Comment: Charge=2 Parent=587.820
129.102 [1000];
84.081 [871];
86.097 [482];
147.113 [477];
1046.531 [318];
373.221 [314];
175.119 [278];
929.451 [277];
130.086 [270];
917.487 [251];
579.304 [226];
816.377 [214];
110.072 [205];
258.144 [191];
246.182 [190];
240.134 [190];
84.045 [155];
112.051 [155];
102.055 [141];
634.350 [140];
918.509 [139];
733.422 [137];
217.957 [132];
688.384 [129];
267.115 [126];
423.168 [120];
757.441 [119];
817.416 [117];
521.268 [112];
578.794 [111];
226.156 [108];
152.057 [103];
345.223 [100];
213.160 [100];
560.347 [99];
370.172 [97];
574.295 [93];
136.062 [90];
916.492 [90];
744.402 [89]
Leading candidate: KEEEVSNLVK
Conf.: 0.99
Modified residues: none
Molecular formula: C50H87N13O19
Theoretical neutral mass: 1173.6241 Da
Protein's organism: Mus musculus
Peak assignments:
129.102 [1000] [y1-H2O];
84.081 [871] [immonium K-NH3];
86.097 [482] [immonium L/I];
147.113 [477] [y1];
1046.531 [318] [y9];
373.221 [314] [?];
175.119 [278] [?];
929.451 [277] [b8];
130.086 [270] [y1-NH3];
917.487 [251] [y8];
579.304 [226] [prec-NH3++];
816.377 [214] [b7];
110.072 [205] [?];
258.144 [191] [b2];
246.182 [190] [y2];
240.134 [190] [b2-H2O];
84.045 [155] [immonium E-H2O];
112.051 [155] [?];
102.055 [141] [immonium E];
634.350 [140] [?];
918.509 [139] [?];
733.422 [137] [?];
217.957 [132] [?];
688.384 [129] [?];
267.115 [126] [?];
423.168 [120] [?];
757.441 [119] [?];
817.416 [117] [?];
521.268 [112] [?];
578.794 [111] [prec-H2O++];
226.156 [108] [?];
152.057 [103] [?];
345.223 [100] [?];
213.160 [100] [?];
560.347 [99] [y5];
370.172 [97] [b3-NH3];
574.295 [93] [?];
136.062 [90] [?];
916.492 [90] [?];
744.402 [89] [?]

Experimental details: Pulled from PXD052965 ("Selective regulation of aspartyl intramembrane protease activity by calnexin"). The specimen is from Mus musculus. Digestion enzyme: trypsin. Recorded on Q Exactive HF.